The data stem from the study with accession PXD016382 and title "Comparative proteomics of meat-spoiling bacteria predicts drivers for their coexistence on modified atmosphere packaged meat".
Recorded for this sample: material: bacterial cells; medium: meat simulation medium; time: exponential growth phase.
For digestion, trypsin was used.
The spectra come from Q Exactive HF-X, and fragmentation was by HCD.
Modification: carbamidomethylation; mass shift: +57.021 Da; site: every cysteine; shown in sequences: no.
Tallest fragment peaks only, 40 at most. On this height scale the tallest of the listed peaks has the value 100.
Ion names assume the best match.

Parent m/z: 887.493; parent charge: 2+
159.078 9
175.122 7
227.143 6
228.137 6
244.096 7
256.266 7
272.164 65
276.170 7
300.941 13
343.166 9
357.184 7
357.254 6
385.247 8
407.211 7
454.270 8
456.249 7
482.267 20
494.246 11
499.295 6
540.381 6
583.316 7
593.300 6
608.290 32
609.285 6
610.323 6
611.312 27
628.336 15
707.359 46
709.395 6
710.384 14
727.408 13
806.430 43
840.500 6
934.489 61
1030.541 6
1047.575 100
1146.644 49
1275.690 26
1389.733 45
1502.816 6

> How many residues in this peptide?
Residues: 16.

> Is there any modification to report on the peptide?
None to report.

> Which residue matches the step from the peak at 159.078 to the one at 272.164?
The step is 113.086; leucine or isoleucine (L/I) has residue mass 113.084 and matches it.

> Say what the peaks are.
  175.122 y1
  276.170 y2
  407.211 y3
  494.246 y4
  608.290 y5
  707.359 y6
  806.430 y7
  934.489 y8
  1047.575 y9
  1146.644 y10
  1275.690 y11
  1389.733 y12
  1502.816 y13
  159.078 b2
  272.164 b3
  385.247 b4
  499.295 b5
  628.336 b6
  727.408 b7
  840.500 b8
  1030.541 y9-NH3
  482.267 b5-NH3
  610.323 b6-H2O
  611.312 b6-NH3
  709.395 b7-H2O
  710.384 b7-NH3
  357.254 a4
  228.137 internal LN
  244.096 internal NE
  343.166 internal NEV
  357.184 internal LNE
  456.249 internal LNEV

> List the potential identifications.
{"TGLLNEVLQVVNSMTR": 0.99}

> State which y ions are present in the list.
y1, y2, y3, y4, y5, y6, y7, y8, y9, y10, y11, y12 and y13.

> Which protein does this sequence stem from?
GTP diphosphokinase (CKN69_09615, A0A2R8A0M7, Carnobacterium divergens), residues 671 to 686; it is shared, with other genes numbering 2.